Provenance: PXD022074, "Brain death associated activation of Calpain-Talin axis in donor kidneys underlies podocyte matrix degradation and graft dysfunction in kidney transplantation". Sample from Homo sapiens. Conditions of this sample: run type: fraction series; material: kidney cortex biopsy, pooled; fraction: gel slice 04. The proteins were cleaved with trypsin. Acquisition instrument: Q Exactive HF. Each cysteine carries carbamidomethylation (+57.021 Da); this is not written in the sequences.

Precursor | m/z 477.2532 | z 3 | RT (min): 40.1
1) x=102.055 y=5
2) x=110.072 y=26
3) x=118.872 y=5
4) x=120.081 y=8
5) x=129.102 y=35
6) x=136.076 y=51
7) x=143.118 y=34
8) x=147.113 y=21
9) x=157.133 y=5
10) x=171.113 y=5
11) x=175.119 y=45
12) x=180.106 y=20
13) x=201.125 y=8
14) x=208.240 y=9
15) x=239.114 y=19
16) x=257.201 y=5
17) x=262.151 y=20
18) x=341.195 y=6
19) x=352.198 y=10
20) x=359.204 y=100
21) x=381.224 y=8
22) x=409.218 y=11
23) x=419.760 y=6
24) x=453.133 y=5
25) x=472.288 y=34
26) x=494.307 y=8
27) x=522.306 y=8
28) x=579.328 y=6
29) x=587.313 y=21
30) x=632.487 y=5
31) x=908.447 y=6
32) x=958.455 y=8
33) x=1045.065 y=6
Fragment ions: 175.119: y1 +R | 262.151: y2 +S | 359.204: y3 +P | 180.106: y3++ | 472.288: y4 +L | 587.313: y5 +D | 908.447: y8 +GYT | 171.113: b2 +GI | 409.218: b4 +TH | 522.306: b5 +I | 579.328: b6 +G | 958.455: b9 +YTD | 341.195: y3-H2O | 143.118: a2 | 381.224: a4 | 494.307: a5 | 239.114: internal TH | 352.198: internal ITH | 110.072: imm. H | 136.076: imm. Y
Proposed peptide: GITHIGYTDLPSR
Conf.: near certain
PTMs: none
Chemical formula: C63H100N18O20
Calculated monoisotopic mass: 1428.7361 Da
Backbone bonds with an ion: 9 of 12
From protein: NAD(P) transhydrogenase, mitochondrial (NNT, Q13423)
Location: 367-379
Taxon: Homo sapiens
Neutral mass: 1428.738 Da
Residues whose order the peaks leave open: G1-I2, T3-H4, Y7-T8